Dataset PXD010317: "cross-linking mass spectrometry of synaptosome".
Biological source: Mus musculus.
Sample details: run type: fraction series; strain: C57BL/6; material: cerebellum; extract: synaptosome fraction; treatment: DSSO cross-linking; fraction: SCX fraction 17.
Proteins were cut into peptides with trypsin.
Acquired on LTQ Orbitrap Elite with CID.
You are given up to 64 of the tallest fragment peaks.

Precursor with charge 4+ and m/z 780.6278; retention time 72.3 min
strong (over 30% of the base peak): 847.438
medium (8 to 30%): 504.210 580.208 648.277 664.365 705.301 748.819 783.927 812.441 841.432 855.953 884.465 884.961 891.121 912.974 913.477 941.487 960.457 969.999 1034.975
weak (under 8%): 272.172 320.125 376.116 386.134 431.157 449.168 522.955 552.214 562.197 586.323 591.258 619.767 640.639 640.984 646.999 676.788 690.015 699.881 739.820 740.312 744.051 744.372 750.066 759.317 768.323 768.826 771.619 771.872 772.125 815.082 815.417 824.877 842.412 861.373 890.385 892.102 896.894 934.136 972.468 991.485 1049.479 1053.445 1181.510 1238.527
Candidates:
* FGDEMPGRYGAGGGGSGPAAGVVVGAAGGRGAGGSR (prob. 99%)
Chemical formula: C129H203N45O44S
Error: +2.2 ppm
Matched intensity: 81%
Backbone bonds with an ion: 18 of 35
Precursor neutral mass: 3118.482 Da
Peaks accounted for:
y14++: 586.323
y16++: 664.365
y17++: 699.881
y19++: 783.927
y19+++: 522.955
y20++: 812.441
y21++: 855.953
y22++: 884.465
y23++: 912.974
y24++: 941.487
y25++: 969.999
y25+++: 646.999
y28+++: 744.051
y30+++: 815.082
y31+++: 847.438
y32+++: 891.121
y33+++: 934.136
y34+++: 972.468
y35+++: 991.485
b3: 320.125
b4: 449.168
b5: 580.208
b8: 890.385
b9: 1053.445
b11: 1181.510
b11++: 591.258
b12: 1238.527
b12++: 619.767
b13++: 648.277
b14++: 676.788
b15++: 705.301
b16++: 748.819
b19++: 861.373
b20++: 896.894
b4-H2O: 431.157
b5-H2O: 562.197
b16-H2O++: 739.820
b16-NH3++: 740.312
b17-H2O++: 768.323
a5: 552.214
DEM internal: 376.116
b17-H2O++ iso1: 768.826
y30+++ iso1: 815.417
y22++ iso1: 884.961
y23++ iso1: 913.477